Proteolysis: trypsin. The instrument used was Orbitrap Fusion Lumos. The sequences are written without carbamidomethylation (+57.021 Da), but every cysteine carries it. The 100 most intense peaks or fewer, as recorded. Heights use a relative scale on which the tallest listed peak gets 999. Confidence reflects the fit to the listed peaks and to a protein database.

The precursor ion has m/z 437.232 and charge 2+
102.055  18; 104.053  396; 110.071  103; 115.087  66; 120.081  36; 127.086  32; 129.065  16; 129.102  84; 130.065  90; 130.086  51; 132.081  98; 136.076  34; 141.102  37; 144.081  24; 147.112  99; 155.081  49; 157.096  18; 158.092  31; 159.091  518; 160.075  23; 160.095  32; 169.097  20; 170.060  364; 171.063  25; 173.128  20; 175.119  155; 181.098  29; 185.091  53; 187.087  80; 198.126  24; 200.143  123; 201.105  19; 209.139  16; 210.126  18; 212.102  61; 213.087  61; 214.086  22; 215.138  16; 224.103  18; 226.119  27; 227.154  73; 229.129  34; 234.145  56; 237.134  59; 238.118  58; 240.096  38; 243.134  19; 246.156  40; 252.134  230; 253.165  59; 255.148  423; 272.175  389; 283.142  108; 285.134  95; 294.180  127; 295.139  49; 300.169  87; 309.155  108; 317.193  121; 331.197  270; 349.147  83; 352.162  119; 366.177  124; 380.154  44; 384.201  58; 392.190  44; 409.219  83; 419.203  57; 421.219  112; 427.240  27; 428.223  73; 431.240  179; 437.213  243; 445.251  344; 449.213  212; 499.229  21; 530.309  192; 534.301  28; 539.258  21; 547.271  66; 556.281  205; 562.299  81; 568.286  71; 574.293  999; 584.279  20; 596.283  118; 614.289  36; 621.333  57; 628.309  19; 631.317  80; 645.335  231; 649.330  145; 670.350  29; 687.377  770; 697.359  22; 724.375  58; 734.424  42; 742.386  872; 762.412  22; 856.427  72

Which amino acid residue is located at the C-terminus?
Residue: arginine (R).

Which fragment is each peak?
175.119 y1 +R, 246.156 y2 +A, 317.193 y3 +A, 445.251 y4 +Q, 574.293 y5 +E, 687.377 y6 +L, 300.169 b2 +WL, 628.309 b5 +EQA, 158.092 y1-NH3, 229.129 y2-NH3, 427.240 y4-H2O, 556.281 y5-H2O, 670.350 y6-NH3, 539.258 b4-H2O, 272.175 a2, 428.223 precursor-H2O++, 102.055 imm E, 159.091 imm W, 160.095 imm W isotope

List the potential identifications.
WLEQAAR (0.99)

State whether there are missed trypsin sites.
Zero.

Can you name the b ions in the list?
b2 and b5.

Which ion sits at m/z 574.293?
The signal at m/z 574.293 is annotated y5: the last 5 residues (EQAAR), charge 1+.

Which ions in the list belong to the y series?
y1, y2, y3, y4, y5 and y6.